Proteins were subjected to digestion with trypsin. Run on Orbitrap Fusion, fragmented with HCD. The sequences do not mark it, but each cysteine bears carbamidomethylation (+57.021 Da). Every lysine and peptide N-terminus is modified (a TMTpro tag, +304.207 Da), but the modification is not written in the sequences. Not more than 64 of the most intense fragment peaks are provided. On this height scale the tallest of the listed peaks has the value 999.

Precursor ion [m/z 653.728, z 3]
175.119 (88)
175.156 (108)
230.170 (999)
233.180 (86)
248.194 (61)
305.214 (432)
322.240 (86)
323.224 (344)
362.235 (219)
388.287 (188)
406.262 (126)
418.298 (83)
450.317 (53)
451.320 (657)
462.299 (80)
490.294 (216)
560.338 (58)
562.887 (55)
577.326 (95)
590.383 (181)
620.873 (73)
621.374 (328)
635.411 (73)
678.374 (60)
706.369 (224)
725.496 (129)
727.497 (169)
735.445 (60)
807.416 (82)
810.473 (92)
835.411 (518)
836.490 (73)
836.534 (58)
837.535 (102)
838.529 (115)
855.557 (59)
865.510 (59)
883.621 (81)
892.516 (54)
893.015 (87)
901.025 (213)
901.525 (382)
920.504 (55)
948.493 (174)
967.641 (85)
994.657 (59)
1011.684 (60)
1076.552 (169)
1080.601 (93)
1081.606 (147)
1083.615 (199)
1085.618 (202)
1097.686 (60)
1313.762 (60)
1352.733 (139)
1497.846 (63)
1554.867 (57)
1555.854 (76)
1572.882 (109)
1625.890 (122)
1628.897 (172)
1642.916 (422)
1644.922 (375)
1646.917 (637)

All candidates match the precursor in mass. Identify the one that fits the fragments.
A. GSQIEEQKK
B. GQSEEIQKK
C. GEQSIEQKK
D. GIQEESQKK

GQSEEIQKK (B).

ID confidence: firm, 99%
Assigned peaks: y(1) at 451.32, y(2) at 883.62, y(3) at 1011.68, y(4)++ at 562.89, y(7)++ at 735.45, b(1) at 362.24, b(2) at 490.29, b(3) at 577.33, b(4) at 706.37, b(5) at 835.41, b(6) at 948.49, b(7) at 1076.55, y(3)-NH3 at 994.66, a(2) at 462.30, a(4) at 678.37, a(5) at 807.42, a(6) at 920.50, cleaved tag at 305.21